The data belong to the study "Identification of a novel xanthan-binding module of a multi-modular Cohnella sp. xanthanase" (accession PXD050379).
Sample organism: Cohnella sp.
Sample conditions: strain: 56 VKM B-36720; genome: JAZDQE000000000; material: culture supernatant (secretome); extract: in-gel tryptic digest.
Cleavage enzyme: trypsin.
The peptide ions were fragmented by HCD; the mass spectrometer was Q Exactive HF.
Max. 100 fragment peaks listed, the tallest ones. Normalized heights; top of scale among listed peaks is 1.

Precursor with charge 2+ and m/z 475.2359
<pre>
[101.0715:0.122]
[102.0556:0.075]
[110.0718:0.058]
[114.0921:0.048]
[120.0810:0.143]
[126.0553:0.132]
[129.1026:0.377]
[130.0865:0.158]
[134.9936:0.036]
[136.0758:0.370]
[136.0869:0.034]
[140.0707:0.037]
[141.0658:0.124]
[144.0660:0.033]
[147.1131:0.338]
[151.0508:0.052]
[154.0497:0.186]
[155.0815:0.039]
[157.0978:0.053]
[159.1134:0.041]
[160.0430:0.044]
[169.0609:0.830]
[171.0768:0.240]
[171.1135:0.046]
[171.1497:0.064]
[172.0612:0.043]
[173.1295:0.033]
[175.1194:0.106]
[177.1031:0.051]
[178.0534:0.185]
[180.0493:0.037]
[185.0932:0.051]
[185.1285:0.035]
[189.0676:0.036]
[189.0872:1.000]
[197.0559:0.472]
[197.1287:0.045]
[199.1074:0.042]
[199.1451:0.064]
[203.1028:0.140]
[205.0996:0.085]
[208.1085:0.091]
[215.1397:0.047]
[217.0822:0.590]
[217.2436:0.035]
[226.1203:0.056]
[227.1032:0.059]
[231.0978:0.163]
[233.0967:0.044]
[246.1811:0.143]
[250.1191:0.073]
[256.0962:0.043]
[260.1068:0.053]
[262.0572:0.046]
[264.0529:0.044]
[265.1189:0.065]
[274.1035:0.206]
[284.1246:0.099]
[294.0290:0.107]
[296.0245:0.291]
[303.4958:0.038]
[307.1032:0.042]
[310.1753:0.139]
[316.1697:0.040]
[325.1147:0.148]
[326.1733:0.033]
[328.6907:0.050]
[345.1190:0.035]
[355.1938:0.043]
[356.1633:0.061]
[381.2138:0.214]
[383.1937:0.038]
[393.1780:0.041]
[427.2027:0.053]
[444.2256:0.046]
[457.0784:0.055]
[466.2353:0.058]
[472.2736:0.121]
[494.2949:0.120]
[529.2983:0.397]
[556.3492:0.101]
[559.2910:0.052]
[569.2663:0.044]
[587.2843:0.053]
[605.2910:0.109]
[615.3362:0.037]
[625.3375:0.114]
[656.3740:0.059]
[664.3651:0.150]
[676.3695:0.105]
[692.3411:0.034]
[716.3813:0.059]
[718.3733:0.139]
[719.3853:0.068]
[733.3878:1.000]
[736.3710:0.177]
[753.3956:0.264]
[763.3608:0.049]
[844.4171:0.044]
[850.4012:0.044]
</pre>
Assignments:
147.1131 → y1+ +K
246.1811 → y2+ +V
472.2736 → y4+ +PE
529.2983 → y5+ +G
676.3695 → y6+ +F
733.3878 → y7+ +G
217.0822 → b2+ +SE
274.1035 → b3+ +G
129.1026 → y1-H2O+
130.0865 → y1-NH3+
844.4171 → y8-H2O+
256.0962 → b3-H2O+
189.0872 → a2+
284.1246 → int. GPE
326.1733 → int. PEV
383.1937 → int. GPEV
102.0556 → immonium E
120.0810 → immonium F
Match: SEGFGPEVK
Estimated confidence: very strong, 99%
Alternative assignments: none in contention
Modifications: none
Monoisotopic mass: 948.4553 Da
Precursor error: +2.1 ppm
Share of listed intensity explained: 38%
Bond coverage: 6 of 8
Observed mass: 948.457 Da